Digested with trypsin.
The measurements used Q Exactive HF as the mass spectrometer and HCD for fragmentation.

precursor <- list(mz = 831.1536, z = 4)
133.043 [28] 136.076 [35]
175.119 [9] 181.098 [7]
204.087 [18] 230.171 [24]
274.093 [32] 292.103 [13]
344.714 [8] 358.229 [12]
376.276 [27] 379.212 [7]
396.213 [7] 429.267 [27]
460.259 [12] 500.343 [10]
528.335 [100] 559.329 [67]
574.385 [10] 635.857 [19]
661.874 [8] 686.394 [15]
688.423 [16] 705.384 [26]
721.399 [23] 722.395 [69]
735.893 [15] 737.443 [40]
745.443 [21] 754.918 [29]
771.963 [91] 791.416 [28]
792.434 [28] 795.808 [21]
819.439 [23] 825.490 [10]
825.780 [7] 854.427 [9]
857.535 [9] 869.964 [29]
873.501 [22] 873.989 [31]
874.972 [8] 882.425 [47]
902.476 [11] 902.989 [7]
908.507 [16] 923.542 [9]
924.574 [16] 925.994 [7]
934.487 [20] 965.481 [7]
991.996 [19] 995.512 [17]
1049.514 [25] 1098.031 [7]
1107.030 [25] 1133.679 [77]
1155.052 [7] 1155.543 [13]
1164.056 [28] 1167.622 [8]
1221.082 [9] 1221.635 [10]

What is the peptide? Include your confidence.
(+229.16)-ETVYC(+57.02)LNDDDETEVSK(+229.16)EDTIQGFR, 99%

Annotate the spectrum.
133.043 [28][Imm-C(cam)] 136.076 [35][Imm-Y]
175.119 [9][y1] 181.098 [7][?]
204.087 [18][?] 230.171 [24][cleaved tag]
274.093 [32][?] 292.103 [13][?]
344.714 [8][?] 358.229 [12][?]
376.276 [27][?] 379.212 [7][y3]
396.213 [7][?] 429.267 [27][?]
460.259 [12][b2] 500.343 [10][?]
528.335 [100][?] 559.329 [67][b3]
574.385 [10][?] 635.857 [19][?]
661.874 [8][y9^2] 686.394 [15][?]
688.423 [16][?] 705.384 [26][y10^2]
721.399 [23][y6] 722.395 [69][b4]
735.893 [15][?] 737.443 [40][?]
745.443 [21][?] 754.918 [29][y11^2]
771.963 [91][?] 791.416 [28][?]
792.434 [28][?] 795.808 [21][?]
819.439 [23][y12^2] 825.490 [10][?]
825.780 [7][?] 854.427 [9][a5]
857.535 [9][?] 869.964 [29][y13^2]
873.501 [22][?] 873.989 [31][?]
874.972 [8][?] 882.425 [47][b5]
902.476 [11][?] 902.989 [7][?]
908.507 [16][?] 923.542 [9][?]
924.574 [16][?] 925.994 [7][?]
934.487 [20][y14^2] 965.481 [7][y8]
991.996 [19][y15^2] 995.512 [17][b6]
1049.514 [25][y16^2] 1098.031 [7][y17-H2O^2]
1107.030 [25][y17^2] 1133.679 [77][?]
1155.052 [7][y18-H2O^2] 1155.543 [13][y18-NH3^2]
1164.056 [28][y18^2] 1167.622 [8][?]
1221.082 [9][?] 1221.635 [10][?]
Probably co-isolated: (+229.16)-QAVPISVPTYK(+229.16) (2+, m/z 831.01): 376.276 y1, 429.267 b2, 528.335 b3, 737.443 y4, 923.542 y6, 924.574 b7, 1133.679 y8